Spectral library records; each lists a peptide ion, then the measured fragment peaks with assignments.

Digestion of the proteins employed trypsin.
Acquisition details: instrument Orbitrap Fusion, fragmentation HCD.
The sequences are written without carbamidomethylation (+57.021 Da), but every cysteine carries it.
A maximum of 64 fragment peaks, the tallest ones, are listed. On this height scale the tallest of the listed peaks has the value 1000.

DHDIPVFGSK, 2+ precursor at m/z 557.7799
MZ=110.071|INT=247 immonium H
MZ=120.081|INT=665 immonium F
MZ=126.091|INT=156
MZ=129.066|INT=130
MZ=129.102|INT=666 y(1)-H2O
MZ=130.086|INT=289 y(1)-NH3
MZ=136.076|INT=942
MZ=143.118|INT=248
MZ=147.112|INT=620 y(1)
MZ=152.070|INT=197
MZ=157.133|INT=191
MZ=169.133|INT=169
MZ=171.113|INT=194
MZ=173.092|INT=131
MZ=173.128|INT=444
MZ=173.463|INT=343
MZ=175.119|INT=398
MZ=183.112|INT=144
MZ=185.164|INT=1000
MZ=187.144|INT=653
MZ=197.128|INT=404
MZ=199.180|INT=305
MZ=201.123|INT=497
MZ=213.159|INT=412
MZ=215.139|INT=615
MZ=225.098|INT=188 a(2)
MZ=225.123|INT=146
MZ=227.175|INT=133
MZ=228.134|INT=283
MZ=229.118|INT=174
MZ=234.145|INT=162 y(2)
MZ=243.133|INT=177
MZ=253.093|INT=847 b(2)
MZ=260.197|INT=138
MZ=279.134|INT=161
MZ=283.143|INT=135
MZ=291.166|INT=244 y(3)
MZ=341.218|INT=231
MZ=368.120|INT=535 b(3)
MZ=372.133|INT=144
MZ=374.214|INT=152
MZ=438.235|INT=299 y(4)
MZ=444.236|INT=359
MZ=472.277|INT=199
MZ=481.204|INT=249 b(4)
MZ=500.267|INT=241 y(9) 2+
MZ=511.298|INT=200
MZ=516.241|INT=231
MZ=548.774|INT=210 precursor-H2O 2+
MZ=574.330|INT=220
MZ=634.355|INT=774 y(6)
MZ=664.333|INT=289
MZ=679.282|INT=135
MZ=734.332|INT=154
MZ=747.438|INT=236 y(7)
MZ=777.416|INT=451
MZ=800.450|INT=245
MZ=841.475|INT=154
MZ=862.465|INT=458 y(8)
MZ=887.452|INT=150
MZ=888.450|INT=245
MZ=899.514|INT=187
MZ=904.435|INT=490
MZ=905.471|INT=454
How sure: 99%

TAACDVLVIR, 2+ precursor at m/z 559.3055
MZ=110.071|INT=115
MZ=120.081|INT=406
MZ=126.091|INT=79
MZ=129.102|INT=272
MZ=130.086|INT=97
MZ=133.043|INT=113 immonium C(cam)
MZ=133.061|INT=322
MZ=136.076|INT=353
MZ=143.118|INT=70
MZ=145.097|INT=1000 a(2)
MZ=147.113|INT=177
MZ=157.133|INT=76
MZ=159.092|INT=66
MZ=159.113|INT=69
MZ=166.061|INT=77
MZ=173.092|INT=810 b(2)
MZ=173.128|INT=165
MZ=173.466|INT=106
MZ=175.119|INT=283 y(1)
MZ=185.165|INT=125 VL-CO internal
MZ=187.107|INT=142
MZ=187.144|INT=72
MZ=189.087|INT=70
MZ=199.107|INT=82
MZ=199.180|INT=87
MZ=201.123|INT=149
MZ=207.113|INT=393
MZ=213.160|INT=82 VL internal
MZ=215.048|INT=74
MZ=215.139|INT=96
MZ=217.082|INT=173
MZ=219.116|INT=93
MZ=221.128|INT=69
MZ=226.118|INT=75 b(3)-H2O
MZ=228.134|INT=76
MZ=232.075|INT=162 AC internal
MZ=234.108|INT=219
MZ=235.108|INT=88
MZ=244.093|INT=103
MZ=244.129|INT=221 b(3)
MZ=249.160|INT=123
MZ=251.102|INT=82
MZ=251.150|INT=266
MZ=276.065|INT=82 CD internal
MZ=288.203|INT=260 y(2)
MZ=329.182|INT=78
MZ=347.102|INT=109 ACD internal
MZ=350.219|INT=121
MZ=387.271|INT=261 y(3)
MZ=437.744|INT=137 y(7) 2+
MZ=500.355|INT=390 y(4)
MZ=599.423|INT=342 y(5)
MZ=610.319|INT=66
MZ=614.304|INT=67
MZ=648.331|INT=117
MZ=714.450|INT=601 y(6)
MZ=717.461|INT=132
MZ=739.362|INT=98
MZ=761.413|INT=108
MZ=874.480|INT=620 y(7)
MZ=877.489|INT=151
MZ=886.430|INT=206
MZ=945.517|INT=846 y(8)
MZ=948.525|INT=284
How sure: 99%